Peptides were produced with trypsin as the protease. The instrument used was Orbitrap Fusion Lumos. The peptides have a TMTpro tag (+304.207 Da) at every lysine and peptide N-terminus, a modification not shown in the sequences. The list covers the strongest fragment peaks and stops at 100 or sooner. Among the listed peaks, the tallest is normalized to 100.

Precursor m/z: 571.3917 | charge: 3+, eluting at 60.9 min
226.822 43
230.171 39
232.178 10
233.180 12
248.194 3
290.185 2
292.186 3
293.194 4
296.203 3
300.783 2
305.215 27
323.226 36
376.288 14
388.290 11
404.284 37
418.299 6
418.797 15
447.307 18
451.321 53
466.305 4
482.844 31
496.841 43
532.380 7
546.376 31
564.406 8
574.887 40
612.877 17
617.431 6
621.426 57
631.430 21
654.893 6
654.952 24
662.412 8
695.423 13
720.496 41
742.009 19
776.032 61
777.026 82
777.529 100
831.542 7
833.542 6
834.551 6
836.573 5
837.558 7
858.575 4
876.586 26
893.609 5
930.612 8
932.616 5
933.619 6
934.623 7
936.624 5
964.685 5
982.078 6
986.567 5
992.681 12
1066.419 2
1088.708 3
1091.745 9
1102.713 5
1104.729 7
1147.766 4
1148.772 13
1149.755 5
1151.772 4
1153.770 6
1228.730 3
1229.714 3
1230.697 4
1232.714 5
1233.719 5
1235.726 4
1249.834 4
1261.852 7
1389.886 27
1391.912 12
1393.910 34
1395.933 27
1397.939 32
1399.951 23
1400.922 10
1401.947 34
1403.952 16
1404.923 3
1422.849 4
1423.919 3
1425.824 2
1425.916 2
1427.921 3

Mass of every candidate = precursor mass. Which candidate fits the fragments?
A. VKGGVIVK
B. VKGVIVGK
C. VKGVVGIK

Option C.

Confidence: secure
Assignments: 621.43 y3; 451.32 y1; 496.84 b4(2+); 720.50 y4; 574.89 b6(2+); 404.28 b1; 546.38 b5(2+); 305.22 intact tag; 876.59 y6; 654.95 y7(2+); 631.43 b7(2+); 447.31 b3(2+); 418.80 b2(2+); 376.29 a1; 1148.77 b6; 992.68 b4; 1091.75 b5; 564.41 y2; 1261.85 b7; 964.69 a4; 893.61 b3